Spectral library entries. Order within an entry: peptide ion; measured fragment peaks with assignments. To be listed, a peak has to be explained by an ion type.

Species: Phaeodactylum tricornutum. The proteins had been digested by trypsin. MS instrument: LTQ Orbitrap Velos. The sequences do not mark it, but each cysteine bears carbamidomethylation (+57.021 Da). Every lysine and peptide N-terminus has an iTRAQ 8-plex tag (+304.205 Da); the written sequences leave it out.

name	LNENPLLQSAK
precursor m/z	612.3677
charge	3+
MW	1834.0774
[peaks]
305.209, 41 tag ion
418.293, 34 b1+
451.316, 100 y1+
522.352, 11 y2+
606.350, 10 p-H2O+++
609.382, 23 y3+
661.375, 16 b3+
720.422, 10 y4-NH3+
737.445, 15 y4+
775.419, 71 b4+
985.563, 16 b6+
Assignment confidence: high, 99%

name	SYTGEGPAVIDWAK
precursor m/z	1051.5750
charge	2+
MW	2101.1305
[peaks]
136.076, 12 immonium Y
159.092, 53 immonium W
169.097, 14 PA internal
226.118, 16 GPA internal
268.165, 10 PAV internal
302.113, 11 DW internal
305.208, 30 tag ion
364.245, 9 a1+
392.240, 100 b1+
451.314, 92 y1+
496.273, 14 PAVID internal
522.351, 46 y2+
527.308, 35 a2+
537.295, 25 b2-H2O+
555.303, 52 b2+
628.357, 8 a3+
638.340, 23 b3-H2O+
656.350, 35 b3+
708.431, 61 y3+
713.375, 36 b4+
814.418, 32 a5+
823.456, 25 y4+
842.413, 72 b5+
881.433, 9 b6-H2O+
899.435, 74 b6+
936.543, 17 y5+
1039.531, 25 a8+
1049.514, 12 b8-H2O+
1067.524, 74 b8+
1138.603, 13 a9+
1166.592, 43 b9+
1203.703, 8 y8+
1260.715, 13 y9+
1279.661, 8 b10+
1394.705, 42 b11+
Assignment confidence: high, 99%

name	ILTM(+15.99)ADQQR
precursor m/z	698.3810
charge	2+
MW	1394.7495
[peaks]
101.071, 11 immonium Q
175.119, 63 y1+
286.150, 15 y2-NH3+
303.176, 8 y2+
305.209, 35 tag ion
390.299, 27 a1+
413.224, 8 y3-H2O+
414.209, 12 y3-NH3+
418.294, 99 b1+
431.235, 100 y3+
531.379, 19 b2+
546.263, 13 y4+
614.415, 7 b3-H2O+
617.300, 23 y5+
632.422, 7 b3+
666.381, 28 p-CH4SO++
700.336, 22 y6-CH4SO+
801.384, 38 y7-CH4SO+
901.527, 7 b6-CH4SO+
914.468, 84 y8-CH4SO+
978.468, 8 y8+
Assignment confidence: high, 99%

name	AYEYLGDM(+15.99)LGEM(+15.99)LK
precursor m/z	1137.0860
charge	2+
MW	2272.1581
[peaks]
136.076, 33 immonium Y
286.140, 9 LGD internal
348.252, 10 a1+
376.247, 100 b1+
451.314, 51 y1+
511.316, 21 a2+
539.309, 38 b2+
564.394, 12 y2+
640.361, 24 a3+
647.438, 18 y3-CH4SO+
668.352, 84 b3+
803.415, 21 y11++
831.416, 54 b4+
944.501, 25 b5+
1001.522, 10 b6+
1116.551, 39 b7+
1199.581, 14 b8-CH4SO+
Assignment confidence: high, 99%

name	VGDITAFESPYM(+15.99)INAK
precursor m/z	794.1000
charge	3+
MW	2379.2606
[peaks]
136.076, 27 immonium Y
305.209, 56 tag ion
404.277, 45 b1+
451.314, 100 y1+
522.354, 30 y2+
576.320, 21 b3+
578.813, 24 y7++
636.394, 60 y3+
749.477, 39 y4+
861.497, 65 b6+
1137.607, 38 b8+
1206.630, 23 b9-H2O+
1224.645, 36 b9+
Assignment confidence: high, 99%